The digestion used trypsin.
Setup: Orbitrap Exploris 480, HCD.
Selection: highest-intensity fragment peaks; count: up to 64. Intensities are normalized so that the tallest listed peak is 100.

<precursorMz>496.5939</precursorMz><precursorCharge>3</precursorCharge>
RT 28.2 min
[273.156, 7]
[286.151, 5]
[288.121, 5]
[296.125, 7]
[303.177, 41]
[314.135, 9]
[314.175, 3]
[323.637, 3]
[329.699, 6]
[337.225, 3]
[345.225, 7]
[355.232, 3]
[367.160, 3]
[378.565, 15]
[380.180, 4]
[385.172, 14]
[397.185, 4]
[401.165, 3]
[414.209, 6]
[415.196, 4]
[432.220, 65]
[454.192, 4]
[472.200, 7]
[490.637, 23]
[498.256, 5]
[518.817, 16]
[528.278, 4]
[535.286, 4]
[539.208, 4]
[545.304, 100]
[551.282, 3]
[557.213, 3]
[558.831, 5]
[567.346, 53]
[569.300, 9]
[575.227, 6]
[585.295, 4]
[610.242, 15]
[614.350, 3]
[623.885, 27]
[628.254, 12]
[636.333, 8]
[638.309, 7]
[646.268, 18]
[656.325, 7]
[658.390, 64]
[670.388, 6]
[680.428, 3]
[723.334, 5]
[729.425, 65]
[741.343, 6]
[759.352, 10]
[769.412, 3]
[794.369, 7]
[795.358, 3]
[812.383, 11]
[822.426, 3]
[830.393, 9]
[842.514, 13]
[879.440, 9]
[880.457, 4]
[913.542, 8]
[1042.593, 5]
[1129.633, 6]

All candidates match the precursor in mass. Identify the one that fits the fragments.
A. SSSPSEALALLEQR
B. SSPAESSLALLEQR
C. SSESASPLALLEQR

Select A (SSSPSEALALLEQR). Matched b and y ions per candidate: 15 for A, 12 for B and 11 for C.

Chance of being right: 99%
Peak assignments: 273.156 [y4(2+)] | 286.151 [y2-NH3] | 288.121 [internal SEA] | 296.125 [internal PSE-H2O] | 303.177 [y2] | 314.135 [internal PSE] | 329.699 [y5(2+)] | 385.172 [internal PSEA] | 401.165 [internal SPSE] | 414.209 [y3-H2O] | 415.196 [y3-NH3] | 432.220 [y3] | 498.256 [internal PSEAL] | 528.278 [y4-NH3] | 545.304 [y4] | 557.213 [b6-H2O] | 575.227 [b6] | 628.254 [b7-H2O] | 646.268 [b7] | 658.390 [y5] | 729.425 [y6] | 741.343 [b8-H2O] | 759.352 [b8] | 812.383 [b9-H2O] | 830.393 [b9] | 842.514 [y7] | 913.542 [y8] | 1042.593 [y9] | 1129.633 [y10]